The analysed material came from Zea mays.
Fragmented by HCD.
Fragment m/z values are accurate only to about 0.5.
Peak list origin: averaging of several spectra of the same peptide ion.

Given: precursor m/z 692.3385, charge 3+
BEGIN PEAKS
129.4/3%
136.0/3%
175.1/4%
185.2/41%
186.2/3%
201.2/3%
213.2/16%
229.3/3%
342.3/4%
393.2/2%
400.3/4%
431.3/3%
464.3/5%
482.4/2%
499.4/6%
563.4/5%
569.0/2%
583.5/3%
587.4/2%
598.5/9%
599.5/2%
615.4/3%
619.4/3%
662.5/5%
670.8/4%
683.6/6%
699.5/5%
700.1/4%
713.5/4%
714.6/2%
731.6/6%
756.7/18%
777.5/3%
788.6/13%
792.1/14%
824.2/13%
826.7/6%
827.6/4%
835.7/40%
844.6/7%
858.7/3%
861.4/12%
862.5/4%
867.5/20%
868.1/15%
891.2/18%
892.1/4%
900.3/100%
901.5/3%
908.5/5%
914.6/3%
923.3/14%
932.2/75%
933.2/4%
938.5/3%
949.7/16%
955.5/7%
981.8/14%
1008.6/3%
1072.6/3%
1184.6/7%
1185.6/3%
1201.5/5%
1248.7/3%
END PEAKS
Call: IVESANGRPQDMDVVAAM[Oxidation]R
P(correct): 99%
Mods: oxidation on M18 | Explained intensity: 42% | Order not fixed by the main ion series: G7-R8, P9-D11, A17-M18
Peak assignments:
- y1, 175.1
- a2, 185.2
- b2, 213.2
- b3, 342.3
- y3, 393.2
- y4, 464.3
- y5, 563.4
- y6, 662.5
- y13^2, 731.6
- b14^2, 756.7
- y7, 777.5
- y14^2, 788.6
- y15^2, 824.2
- y16^2, 867.5
- y8, 908.5
- y17-H2O^2 or y17-NH3^2, 923.3
- y17^2, 932.2
- y18^2, 981.8
- y11, 1248.7